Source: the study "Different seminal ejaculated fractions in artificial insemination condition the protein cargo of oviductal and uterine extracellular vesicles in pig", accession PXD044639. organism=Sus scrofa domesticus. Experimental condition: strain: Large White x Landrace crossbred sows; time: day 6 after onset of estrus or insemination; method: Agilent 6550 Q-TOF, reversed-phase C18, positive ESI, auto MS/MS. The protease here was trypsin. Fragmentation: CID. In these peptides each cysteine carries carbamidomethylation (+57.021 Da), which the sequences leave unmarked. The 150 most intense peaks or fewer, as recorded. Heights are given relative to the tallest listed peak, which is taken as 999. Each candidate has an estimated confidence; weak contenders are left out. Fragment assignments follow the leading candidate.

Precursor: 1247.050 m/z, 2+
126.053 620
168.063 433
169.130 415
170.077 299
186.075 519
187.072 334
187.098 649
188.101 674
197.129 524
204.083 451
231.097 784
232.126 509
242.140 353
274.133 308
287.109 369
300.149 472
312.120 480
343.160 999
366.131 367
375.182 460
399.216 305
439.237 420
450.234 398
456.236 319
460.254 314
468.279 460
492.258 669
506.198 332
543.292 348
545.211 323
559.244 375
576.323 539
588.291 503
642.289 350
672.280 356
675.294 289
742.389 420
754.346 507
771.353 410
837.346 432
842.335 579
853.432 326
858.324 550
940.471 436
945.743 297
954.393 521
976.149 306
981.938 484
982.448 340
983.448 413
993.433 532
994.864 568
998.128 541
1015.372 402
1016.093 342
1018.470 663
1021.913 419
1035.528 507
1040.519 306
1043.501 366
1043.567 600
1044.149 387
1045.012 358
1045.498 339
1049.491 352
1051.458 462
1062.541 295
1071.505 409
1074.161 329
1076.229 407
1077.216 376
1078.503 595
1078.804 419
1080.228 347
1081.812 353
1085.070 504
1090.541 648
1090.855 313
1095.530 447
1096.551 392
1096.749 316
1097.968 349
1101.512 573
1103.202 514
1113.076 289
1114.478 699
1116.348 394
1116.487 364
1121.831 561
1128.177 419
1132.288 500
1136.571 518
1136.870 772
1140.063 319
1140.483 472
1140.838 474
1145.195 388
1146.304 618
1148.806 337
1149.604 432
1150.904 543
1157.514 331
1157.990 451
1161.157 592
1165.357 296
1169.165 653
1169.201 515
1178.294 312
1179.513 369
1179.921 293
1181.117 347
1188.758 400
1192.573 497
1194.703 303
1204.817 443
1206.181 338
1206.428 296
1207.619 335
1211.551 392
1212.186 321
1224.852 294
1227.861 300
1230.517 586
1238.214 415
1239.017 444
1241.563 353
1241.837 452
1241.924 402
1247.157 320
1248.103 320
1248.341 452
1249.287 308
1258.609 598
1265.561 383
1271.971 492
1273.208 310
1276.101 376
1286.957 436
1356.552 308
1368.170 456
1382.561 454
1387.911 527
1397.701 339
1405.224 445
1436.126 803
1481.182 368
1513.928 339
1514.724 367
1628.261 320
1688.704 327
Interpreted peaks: 492.258 [y(4)], 754.346 [y(6)], 853.432 [y(7)], 1095.530 [y(9)], 1258.609 [y(10)], 343.160 [b(3)], 456.236 [b(4)], 1078.503 [y(9)-NH3], 1241.563 [y(10)-NH3], 842.335 [b(8)-NH3]
Hits:
  DVQLEGGCNFDYIEVFDGPYR (probable)
Modifications: only the fixed ones | Formula: C111H157N27O37S | Observed mass: 2492.085 Da